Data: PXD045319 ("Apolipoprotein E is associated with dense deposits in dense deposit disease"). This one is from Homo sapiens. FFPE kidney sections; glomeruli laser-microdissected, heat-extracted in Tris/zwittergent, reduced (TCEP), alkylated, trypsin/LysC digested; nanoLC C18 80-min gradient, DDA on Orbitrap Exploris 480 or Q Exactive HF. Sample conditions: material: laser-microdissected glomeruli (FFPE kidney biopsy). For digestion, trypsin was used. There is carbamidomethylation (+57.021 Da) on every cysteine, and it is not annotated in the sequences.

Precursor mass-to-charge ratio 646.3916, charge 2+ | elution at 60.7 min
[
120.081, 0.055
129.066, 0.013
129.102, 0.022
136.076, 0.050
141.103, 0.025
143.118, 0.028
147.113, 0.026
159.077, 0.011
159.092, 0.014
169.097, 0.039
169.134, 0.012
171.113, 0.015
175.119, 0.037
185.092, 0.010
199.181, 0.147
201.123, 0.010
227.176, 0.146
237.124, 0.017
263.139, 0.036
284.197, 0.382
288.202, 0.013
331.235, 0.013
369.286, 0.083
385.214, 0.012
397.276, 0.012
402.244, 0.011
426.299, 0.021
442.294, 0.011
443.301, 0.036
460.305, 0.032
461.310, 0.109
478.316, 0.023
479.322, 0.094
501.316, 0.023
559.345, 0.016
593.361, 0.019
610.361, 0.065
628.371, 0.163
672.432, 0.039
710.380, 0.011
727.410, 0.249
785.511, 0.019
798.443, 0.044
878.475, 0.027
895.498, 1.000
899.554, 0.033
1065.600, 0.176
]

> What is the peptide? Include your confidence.
ILGLPAPEVNLR
P(correct): 99%

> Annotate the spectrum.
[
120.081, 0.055 none
129.066, 0.013 none
129.102, 0.022 none
136.076, 0.050 none
141.103, 0.025 internal PA-CO
143.118, 0.028 internal LG-CO
147.113, 0.026 none
159.077, 0.011 none
159.092, 0.014 none
169.097, 0.039 internal PA
169.134, 0.012 none
171.113, 0.015 internal LG
175.119, 0.037 y1
185.092, 0.010 none
199.181, 0.147 a2
201.123, 0.010 none
227.176, 0.146 b2
237.124, 0.017 none
263.139, 0.036 none
284.197, 0.382 b3
288.202, 0.013 y2
331.235, 0.013 none
369.286, 0.083 a4
385.214, 0.012 y3-NH3
397.276, 0.012 b4
402.244, 0.011 y3
426.299, 0.021 none
442.294, 0.011 none
443.301, 0.036 none
460.305, 0.032 none
461.310, 0.109 none
478.316, 0.023 none
479.322, 0.094 none
501.316, 0.023 y4
559.345, 0.016 none
593.361, 0.019 none
610.361, 0.065 none
628.371, 0.163 none
672.432, 0.039 none
710.380, 0.011 y6-NH3
727.410, 0.249 y6
785.511, 0.019 none
798.443, 0.044 y7
878.475, 0.027 y8-NH3
895.498, 1.000 y8
899.554, 0.033 none
1065.600, 0.176 y10
]